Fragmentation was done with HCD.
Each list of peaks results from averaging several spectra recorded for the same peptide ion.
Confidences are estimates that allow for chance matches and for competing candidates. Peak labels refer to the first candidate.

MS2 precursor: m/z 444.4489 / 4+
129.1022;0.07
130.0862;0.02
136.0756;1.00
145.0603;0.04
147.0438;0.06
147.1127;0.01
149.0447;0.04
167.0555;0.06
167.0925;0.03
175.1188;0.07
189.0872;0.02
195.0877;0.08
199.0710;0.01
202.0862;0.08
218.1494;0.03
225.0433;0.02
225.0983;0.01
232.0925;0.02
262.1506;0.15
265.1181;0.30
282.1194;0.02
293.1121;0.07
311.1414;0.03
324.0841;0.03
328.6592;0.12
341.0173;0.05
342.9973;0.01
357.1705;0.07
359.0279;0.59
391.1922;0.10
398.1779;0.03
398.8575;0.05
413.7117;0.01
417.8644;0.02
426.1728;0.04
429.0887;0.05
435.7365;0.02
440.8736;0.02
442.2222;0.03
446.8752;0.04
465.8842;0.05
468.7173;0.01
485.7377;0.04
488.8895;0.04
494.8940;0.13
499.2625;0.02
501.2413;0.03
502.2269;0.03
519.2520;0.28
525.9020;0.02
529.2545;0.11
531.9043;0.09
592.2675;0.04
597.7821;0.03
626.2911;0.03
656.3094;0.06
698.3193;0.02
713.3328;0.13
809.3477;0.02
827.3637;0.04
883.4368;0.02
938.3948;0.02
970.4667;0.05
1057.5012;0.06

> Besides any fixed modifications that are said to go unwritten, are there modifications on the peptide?
Negative.

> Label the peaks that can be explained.
Y immonium 136.0756 | a2 265.1181 | y4 519.2520 | y2 262.1506 | y15^3+ 494.8940 | y6 713.3328 | y5^2+ 328.6592 | y10^2+ 529.2545 | y3 391.1922 | int GH 195.0877 | int GSG 202.0862 | b2 293.1121 | y6^2+ 357.1705 | y1 175.1188 | y5 656.3094 | y10 1057.5012 | y9 970.4667 | y11^3+ 398.8575 | y14^3+ 465.8842 | int SG 145.0603 | y13^3+ 446.8752 | y9^2+ 485.7377 | p^3+ 592.2675 | int GH-CO 167.0925 | y8^2+ 442.2222 | y4-NH3 502.2269 | y11^2+ 597.7821 | y12^2+ 626.2911 | y4-H2O 501.2413 | y12^3+ 417.8644 | y8 883.4368 | int SGS 232.0925 | y14^2+ 698.3193 | int SGH 282.1194 | y7^2+ 413.7117 | int HS 225.0983

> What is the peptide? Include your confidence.
1. YESGSGHSSGLGHQESR: 0.99

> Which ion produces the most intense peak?
Assignment for m/z 136.0756: Y immonium, i.e. the immonium ion of tyrosine.

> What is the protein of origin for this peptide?
Hornerin (HRNR, Q86YZ3), residues 574 to 590.

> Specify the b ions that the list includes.
b2.